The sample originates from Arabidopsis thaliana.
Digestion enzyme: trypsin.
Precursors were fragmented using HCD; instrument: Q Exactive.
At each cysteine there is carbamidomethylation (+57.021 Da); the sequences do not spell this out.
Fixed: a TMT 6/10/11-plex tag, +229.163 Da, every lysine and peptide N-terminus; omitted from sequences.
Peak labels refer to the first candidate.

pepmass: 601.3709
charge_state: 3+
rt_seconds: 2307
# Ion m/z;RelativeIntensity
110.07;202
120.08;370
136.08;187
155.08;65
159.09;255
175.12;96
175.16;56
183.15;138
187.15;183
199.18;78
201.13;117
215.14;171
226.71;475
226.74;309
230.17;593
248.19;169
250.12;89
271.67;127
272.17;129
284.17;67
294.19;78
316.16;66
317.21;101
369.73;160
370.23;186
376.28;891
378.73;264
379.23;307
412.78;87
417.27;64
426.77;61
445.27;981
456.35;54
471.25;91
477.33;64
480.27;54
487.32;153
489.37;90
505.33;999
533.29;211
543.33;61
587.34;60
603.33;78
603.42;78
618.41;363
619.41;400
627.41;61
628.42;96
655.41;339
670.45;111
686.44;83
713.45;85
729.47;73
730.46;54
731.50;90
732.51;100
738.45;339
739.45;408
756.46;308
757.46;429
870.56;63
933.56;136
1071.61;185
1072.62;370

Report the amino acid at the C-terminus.
Lysine, K.

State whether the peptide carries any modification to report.
No, none.

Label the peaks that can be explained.
y1+ +K at 376.28, y2+ +E at 505.33, y3+ +I at 618.41, y4+ +L at 731.50, y6+ +SD at 933.56, b1+ +S at 317.21, b2+ +Q at 445.27, b4+ +PL at 655.41, b5+ +T at 756.46, b8+ +ISD at 1071.61, y2-H2O+ at 487.32, b5-H2O+ at 738.45, a2+ at 417.27, a4+ at 627.41, int LT-CO at 187.15, int IS at 201.13, int LT at 215.14, int ISD at 316.16, int DLIE at 471.25, intact tag at 230.17

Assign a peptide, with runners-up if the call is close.
SQPLTISDLIEK
Assignment confidence: firm